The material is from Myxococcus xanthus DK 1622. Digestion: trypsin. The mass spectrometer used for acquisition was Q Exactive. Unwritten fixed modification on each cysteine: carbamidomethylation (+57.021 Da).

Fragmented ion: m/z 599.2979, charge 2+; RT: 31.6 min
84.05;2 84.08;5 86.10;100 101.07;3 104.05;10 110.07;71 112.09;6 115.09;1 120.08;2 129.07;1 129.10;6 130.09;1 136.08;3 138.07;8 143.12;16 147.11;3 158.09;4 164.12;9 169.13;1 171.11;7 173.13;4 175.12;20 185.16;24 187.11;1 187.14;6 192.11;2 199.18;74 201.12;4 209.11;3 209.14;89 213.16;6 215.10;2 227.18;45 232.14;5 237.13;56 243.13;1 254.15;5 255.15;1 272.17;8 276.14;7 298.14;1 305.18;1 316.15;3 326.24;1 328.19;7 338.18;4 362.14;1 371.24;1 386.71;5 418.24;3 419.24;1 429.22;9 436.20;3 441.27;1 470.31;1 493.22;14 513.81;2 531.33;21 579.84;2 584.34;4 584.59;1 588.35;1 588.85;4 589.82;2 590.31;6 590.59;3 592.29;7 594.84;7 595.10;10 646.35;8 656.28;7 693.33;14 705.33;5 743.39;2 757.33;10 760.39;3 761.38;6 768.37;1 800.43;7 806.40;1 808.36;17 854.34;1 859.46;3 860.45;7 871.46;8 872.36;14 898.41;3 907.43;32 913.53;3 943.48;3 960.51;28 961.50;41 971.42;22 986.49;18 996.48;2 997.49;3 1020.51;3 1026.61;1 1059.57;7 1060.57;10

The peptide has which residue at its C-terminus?
Arginine (R).

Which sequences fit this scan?
  IIVDTYGGM(+15.99)GR (99%)

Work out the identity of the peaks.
[(86.10, "L/I immonium"), (104.05, "M immonium"), (112.09, "R-NH3 immonium"), (136.08, "Y immonium"), (158.09, "y1-NH3+"), (175.12, "y1+"), (199.18, "a2+"), (227.18, "b2+"), (232.14, "y2+"), (298.14, "int VDT-H2O"), (316.15, "int VDT"), (326.24, "b3+"), (328.19, "int IVD"), (429.22, "y5-CH4SO+"), (436.20, "y4+"), (441.27, "b4+"), (493.22, "y5+"), (592.29, "y6-CH4SO+"), (656.28, "y6+"), (693.33, "y7-CH4SO+"), (757.33, "y7+"), (808.36, "y8-CH4SO+"), (854.34, "y8-H2O+"), (872.36, "y8+"), (907.43, "y9-CH4SO+"), (971.42, "y9+"), (1020.51, "y10-CH4SO+")]

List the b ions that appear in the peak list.
b2, b3 and b4.

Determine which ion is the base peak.
m/z 86.10: L/I immonium, the immonium ion of leucine or isoleucine.

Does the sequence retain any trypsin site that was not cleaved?
Missed sites: 0.